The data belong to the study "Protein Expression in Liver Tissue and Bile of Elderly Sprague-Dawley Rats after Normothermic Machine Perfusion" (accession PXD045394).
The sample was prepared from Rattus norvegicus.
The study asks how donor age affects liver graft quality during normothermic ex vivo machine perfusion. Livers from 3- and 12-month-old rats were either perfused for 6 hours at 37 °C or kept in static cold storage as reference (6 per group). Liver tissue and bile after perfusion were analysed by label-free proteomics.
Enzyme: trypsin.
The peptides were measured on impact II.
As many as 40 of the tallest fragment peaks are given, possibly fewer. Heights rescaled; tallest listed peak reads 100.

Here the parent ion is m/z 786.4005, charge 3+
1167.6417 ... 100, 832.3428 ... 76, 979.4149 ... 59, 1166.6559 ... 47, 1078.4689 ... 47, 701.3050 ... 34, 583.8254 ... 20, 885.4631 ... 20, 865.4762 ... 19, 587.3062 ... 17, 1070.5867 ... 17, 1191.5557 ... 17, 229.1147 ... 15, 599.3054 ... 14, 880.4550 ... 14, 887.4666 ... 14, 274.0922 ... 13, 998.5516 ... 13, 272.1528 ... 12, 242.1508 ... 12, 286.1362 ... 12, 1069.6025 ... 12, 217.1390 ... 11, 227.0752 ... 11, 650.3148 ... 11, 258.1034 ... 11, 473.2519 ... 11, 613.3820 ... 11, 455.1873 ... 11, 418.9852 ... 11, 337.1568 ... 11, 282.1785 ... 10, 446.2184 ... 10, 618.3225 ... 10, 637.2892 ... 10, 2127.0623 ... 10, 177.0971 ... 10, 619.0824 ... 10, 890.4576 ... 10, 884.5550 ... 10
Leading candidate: HMLGDFMFVIPALQVAHFQR [90%]
Elemental formula: C110H165N29O25S2
Calculated mass: 2356.1973 Da
Precursor mass error: -7.5 ppm
Explained intensity: 48%
Backbone bonds with an ion: 9 of 19
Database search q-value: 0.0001
Neutral mass: 2356.180 Da
Peak assignments: 242.15: LQ internal, 282.18: IPA internal, 583.83: y10++, 587.31: y4, 701.31: b6, 832.34: b7, 885.46: y7, 979.41: b8, 998.55: y8, 1069.60: y9, 1078.47: b9, 1166.66: y10, 1191.56: b10